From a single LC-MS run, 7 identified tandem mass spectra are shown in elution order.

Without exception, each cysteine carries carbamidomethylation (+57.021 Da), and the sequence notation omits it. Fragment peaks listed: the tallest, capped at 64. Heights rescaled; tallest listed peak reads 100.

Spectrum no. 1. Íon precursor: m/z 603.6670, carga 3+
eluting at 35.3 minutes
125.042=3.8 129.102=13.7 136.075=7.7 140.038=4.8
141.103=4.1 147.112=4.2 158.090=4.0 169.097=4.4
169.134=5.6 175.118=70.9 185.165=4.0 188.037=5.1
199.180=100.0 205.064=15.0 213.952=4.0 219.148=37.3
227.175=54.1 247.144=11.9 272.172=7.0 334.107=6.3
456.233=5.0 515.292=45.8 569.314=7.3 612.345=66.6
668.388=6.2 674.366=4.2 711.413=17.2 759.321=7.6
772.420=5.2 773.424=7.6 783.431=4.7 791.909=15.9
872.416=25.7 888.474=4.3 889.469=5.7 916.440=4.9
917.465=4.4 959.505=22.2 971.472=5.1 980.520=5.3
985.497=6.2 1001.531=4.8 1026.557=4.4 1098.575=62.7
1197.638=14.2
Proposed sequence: ILIGDRDVTDVPPKDR (0.90)
Modified residues: none
Chemical formula: C78H133N23O26
Residues the ladder does not order: I3-D7, V8-D10, P13-D15
What each peak is:
175.118	y(1)
515.292	y(4)
612.345	y(5)
711.413	y(6)
1026.557	y(9)
791.909	y(14)^2
227.175	b(2)
783.431	b(7)
1098.575	b(10)
1197.638	b(11)
158.090	y(1)-NH3
199.180	a(2)

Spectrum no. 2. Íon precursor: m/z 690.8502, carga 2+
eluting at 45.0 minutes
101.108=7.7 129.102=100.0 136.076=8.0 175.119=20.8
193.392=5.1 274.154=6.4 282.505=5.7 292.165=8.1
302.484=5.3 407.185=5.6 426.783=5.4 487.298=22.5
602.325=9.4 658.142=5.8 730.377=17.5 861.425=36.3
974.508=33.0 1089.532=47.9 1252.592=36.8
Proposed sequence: KYDLMQDVNVR (0.99)
Modified residues: none
Chemical formula: C59H97N17O19S
Residues the ladder does not order: V8-V10
What each peak is:
175.119	y(1)
487.298	y(4)
602.325	y(5)
730.377	y(6)
861.425	y(7)
974.508	y(8)
1089.532	y(9)
1252.592	y(10)
292.165	b(2)
407.185	b(3)
274.154	b(2)-H2O
101.108	a(1)
136.076	immonium Y

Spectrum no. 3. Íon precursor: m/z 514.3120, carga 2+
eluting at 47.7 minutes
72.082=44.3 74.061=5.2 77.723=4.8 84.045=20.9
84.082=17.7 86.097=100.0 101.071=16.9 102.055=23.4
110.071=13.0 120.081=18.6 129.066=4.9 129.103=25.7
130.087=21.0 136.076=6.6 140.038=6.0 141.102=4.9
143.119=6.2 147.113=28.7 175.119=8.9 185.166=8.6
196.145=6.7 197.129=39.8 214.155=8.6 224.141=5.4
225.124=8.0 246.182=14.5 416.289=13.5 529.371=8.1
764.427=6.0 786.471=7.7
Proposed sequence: QLEQLGLVK (0.99)
Modified residues: none
Chemical formula: C46H82N12O14
Residues the ladder does not order: Q1-L2, E3-Q4, G6-L7
What each peak is:
147.113	y(1)
246.182	y(2)
416.289	y(4)
529.371	y(5)
786.471	y(7)
129.103	y(1)-H2O
130.087	y(1)-NH3
224.141	b(2)-H2O
225.124	b(2)-NH3
764.427	b(7)-H2O
101.071	a(1)
214.155	a(2)
72.082	immonium V
84.045	immonium E-H2O
84.082	immonium K-NH3
86.097	immonium L/I
102.055	immonium E

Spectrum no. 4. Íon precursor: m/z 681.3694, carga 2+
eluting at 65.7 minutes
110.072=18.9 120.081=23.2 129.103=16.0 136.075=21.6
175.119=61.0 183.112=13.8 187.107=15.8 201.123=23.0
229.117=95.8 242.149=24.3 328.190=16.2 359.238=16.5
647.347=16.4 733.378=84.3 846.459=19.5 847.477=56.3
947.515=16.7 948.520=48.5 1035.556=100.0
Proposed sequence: IDVSTLSATDLAR (0.99)
Modified residues: none
Chemical formula: C57H100N16O22
Residues the ladder does not order: I1-D2, S7-D10, L11-A12
What each peak is:
175.119	y(1)
359.238	y(3)
733.378	y(7)
846.459	y(8)
947.515	y(9)
229.117	b(2)
328.190	b(3)
201.123	a(2)
187.107	int VS

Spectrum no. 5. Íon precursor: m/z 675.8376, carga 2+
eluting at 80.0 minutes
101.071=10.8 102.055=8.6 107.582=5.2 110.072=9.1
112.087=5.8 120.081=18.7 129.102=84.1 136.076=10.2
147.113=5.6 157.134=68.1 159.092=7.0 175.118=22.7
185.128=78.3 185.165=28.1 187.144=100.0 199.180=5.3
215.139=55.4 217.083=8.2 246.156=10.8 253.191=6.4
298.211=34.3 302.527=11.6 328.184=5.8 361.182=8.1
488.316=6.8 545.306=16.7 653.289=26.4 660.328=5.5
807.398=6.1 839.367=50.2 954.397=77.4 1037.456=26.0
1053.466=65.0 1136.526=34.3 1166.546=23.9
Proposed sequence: ALIVDWYEDRA (0.99)
Modified residues: none
Chemical formula: C62H91N15O19
Residues the ladder does not order: A1-L2, Y7-E8, R10-A11
What each peak is:
246.156	y(2)
361.182	y(3)
653.289	y(5)
839.367	y(6)
954.397	y(7)
1053.466	y(8)
1166.546	y(9)
185.128	b(2)
298.211	b(3)
157.134	a(2)
328.184	int IVD
102.055	immonium E
112.087	immonium R-NH3
136.076	immonium Y
159.092	immonium W
Probably co-isolated: TLVDDFDAAVER/2 at m/z 675.83, with y(1) 175.118, b(2) 215.139, y(5) 545.306, y(6) 660.328, y(7) 807.398, y(9) 1037.456, y(10) 1136.526

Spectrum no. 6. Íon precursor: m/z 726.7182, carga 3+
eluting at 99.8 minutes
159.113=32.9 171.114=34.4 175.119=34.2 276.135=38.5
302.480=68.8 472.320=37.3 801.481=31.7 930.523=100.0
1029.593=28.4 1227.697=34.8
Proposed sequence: FQQVYVGEPTVEDTIAILR (0.90)
Modified residues: none
Chemical formula: C99H156N24O31
Residues the ladder does not order: F1-Q2, Q3-E8, P9-T10, D13-I15, A16-L18
What each peak is:
175.119	y(1)
472.320	y(4)
801.481	y(7)
930.523	y(8)
1029.593	y(9)
1227.697	y(11)
276.135	b(2)

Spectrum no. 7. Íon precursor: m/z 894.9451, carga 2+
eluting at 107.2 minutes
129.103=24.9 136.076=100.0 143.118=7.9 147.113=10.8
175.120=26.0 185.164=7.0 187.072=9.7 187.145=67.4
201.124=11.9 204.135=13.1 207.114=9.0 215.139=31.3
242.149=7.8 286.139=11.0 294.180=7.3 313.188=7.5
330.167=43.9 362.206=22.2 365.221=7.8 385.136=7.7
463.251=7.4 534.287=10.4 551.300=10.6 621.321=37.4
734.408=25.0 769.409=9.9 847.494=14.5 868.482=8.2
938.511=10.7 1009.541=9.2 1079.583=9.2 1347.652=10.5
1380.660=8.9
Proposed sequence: TLDLGYM(ox)ESVLWAFK (0.90)
Modified residues: oxidation on M7
Chemical formula: C84H125N17O24S
Residues the ladder does not order: T1-L2, L4-L11
What each peak is:
147.113	y(1)
294.180	y(2)
365.221	y(3)
551.300	y(4)
215.139	b(2)
330.167	b(3)
129.103	y(1)-H2O
187.145	a(2)
286.139	int DLG
136.076	immonium Y

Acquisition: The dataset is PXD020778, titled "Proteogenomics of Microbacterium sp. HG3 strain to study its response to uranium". Sample organism: Microbacterium sp. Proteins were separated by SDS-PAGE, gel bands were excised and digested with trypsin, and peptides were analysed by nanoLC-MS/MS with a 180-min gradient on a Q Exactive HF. Sample details: strain: HG3. Protease: trypsin. Instrument for these spectra: Q Exactive HF.